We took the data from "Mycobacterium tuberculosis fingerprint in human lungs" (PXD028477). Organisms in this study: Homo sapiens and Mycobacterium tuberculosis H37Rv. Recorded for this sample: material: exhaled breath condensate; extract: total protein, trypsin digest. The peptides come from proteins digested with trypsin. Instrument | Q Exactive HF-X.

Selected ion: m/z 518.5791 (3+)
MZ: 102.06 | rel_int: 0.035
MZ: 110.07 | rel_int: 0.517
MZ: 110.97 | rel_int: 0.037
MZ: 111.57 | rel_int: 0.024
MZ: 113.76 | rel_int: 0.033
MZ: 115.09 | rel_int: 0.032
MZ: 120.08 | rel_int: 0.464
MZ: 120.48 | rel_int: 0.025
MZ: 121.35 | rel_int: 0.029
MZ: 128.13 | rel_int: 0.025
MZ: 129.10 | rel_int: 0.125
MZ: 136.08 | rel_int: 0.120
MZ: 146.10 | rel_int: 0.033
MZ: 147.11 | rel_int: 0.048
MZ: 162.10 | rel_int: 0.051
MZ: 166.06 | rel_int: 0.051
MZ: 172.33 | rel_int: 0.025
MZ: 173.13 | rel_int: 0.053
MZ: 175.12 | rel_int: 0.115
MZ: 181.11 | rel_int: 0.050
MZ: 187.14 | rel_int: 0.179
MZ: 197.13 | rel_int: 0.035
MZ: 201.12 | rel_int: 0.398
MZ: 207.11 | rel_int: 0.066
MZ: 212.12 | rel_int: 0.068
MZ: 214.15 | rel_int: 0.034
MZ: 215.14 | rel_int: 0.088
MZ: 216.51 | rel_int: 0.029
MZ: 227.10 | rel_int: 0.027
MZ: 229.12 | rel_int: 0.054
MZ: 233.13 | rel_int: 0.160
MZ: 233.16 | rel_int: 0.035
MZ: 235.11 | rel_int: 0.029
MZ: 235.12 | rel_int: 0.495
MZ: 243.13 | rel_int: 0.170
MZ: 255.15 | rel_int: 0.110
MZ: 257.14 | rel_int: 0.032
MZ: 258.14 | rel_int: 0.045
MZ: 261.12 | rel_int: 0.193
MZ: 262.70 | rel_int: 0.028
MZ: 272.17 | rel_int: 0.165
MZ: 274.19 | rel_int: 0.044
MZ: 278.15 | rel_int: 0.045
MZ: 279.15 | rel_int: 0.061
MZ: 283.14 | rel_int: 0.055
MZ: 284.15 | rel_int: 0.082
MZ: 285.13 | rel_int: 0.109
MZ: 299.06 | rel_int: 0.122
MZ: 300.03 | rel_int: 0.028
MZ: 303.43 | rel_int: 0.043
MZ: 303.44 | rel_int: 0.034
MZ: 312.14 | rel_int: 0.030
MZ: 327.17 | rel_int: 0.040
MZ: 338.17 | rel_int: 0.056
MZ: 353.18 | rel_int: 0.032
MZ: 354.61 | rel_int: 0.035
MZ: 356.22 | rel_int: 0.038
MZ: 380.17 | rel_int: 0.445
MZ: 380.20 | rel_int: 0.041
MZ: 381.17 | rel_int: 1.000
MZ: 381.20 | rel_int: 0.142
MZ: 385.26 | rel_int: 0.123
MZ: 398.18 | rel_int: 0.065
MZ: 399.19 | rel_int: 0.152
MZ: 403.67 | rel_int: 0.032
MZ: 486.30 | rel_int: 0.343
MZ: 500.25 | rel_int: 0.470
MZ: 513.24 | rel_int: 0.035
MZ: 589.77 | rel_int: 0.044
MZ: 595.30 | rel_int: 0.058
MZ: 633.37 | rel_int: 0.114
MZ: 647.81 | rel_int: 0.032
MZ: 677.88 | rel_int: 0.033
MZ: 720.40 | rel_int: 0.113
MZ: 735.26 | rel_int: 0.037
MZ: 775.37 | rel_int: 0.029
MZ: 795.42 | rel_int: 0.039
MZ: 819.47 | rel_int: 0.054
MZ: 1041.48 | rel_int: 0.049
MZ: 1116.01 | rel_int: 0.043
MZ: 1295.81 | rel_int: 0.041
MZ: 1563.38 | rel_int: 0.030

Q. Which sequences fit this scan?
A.
1. DLFHC(cys)VSFTLPR (90%)

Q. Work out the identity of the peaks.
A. 110.07: immonium H, 120.08: immonium F, 175.12: y1, 201.12: a2, 229.12: b2, 255.15: y2-NH3, 272.17: y2, 385.26: y3, 486.30: y4, 513.24: b4, 589.77: y9++, 633.37: y5, 720.40: y6, 735.26: b5, 819.47: y7, 1041.48: y8